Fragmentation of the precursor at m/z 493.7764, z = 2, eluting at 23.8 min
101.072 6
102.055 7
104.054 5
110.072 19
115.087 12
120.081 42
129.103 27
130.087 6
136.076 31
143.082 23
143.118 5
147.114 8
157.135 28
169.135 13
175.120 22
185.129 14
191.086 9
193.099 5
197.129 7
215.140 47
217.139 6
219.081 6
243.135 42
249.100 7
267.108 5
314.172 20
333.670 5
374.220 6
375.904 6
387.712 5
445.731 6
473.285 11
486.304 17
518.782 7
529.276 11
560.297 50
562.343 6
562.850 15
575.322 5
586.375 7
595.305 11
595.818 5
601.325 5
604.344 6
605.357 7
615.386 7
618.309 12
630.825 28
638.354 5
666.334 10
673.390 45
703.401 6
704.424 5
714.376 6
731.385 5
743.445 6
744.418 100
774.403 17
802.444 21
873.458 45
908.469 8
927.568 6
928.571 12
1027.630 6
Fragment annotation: {"101.072": "imm(Q)", "102.055": "imm(E)", "175.120": "y1", "215.140": "a2", "243.135": "b2", "314.172": "b3", "374.220": "y3", "560.297": "y4", "744.418": "y6", "873.458": "y7"}
Best match: IEALWQAR, 0.99
PTMs: none
Chemical formula: C45H71N13O12
Calculated monoisotopic mass: 985.5345 Da
Precursor error: +3.8 ppm
Protein: Multifunctional fusion protein (aroK, A0A8S0WYP1)
Position in protein: 410-417

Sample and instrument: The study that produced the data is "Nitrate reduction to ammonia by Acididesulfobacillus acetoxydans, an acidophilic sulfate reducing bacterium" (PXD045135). Taxon: Acididesulfobacillus acetoxydans. Conditions of this sample: strain: DSM 29876; material: cells; medium: anoxic basal medium with glycerol and yeast extract; time: mid-exponential phase; treatment: nitrate as electron acceptor (20 mM nitrate). The protease used was trypsin. Measured on Orbitrap Exploris 480 (HCD).